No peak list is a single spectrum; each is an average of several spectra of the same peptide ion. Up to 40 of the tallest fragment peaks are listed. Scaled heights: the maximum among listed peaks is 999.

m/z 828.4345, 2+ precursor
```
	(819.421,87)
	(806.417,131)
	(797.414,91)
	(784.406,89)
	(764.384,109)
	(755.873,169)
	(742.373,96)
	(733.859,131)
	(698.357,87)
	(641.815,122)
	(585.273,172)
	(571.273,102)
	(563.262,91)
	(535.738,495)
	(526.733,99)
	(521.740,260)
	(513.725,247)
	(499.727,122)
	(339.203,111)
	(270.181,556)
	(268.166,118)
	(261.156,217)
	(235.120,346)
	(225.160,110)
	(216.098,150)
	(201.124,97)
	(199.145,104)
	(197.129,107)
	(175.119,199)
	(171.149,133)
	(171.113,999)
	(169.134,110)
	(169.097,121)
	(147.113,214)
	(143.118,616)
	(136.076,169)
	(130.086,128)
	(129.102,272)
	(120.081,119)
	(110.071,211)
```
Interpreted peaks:
147.113	y1 +K
261.156	y2 +N
171.113	b2 +AV
270.181	b3 +V
129.102	y1-H2O
130.086	y1-NH3
585.273	y11-NH3^2
784.406	y15-NH3^2
143.118	a2
819.421	precursor-H2O^2
ID: AVVVTSGTTSEVLLNK plus a potassium ion in place of a proton (+37.956 Da), site not determined (strong)
Source protein: Glutamate/aspartate import solute-binding protein (gltI, P37902)
Protein positions: 155-170
Taxon: Escherichia coli

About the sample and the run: organism=Escherichia coli. Fragmentation used: HCD.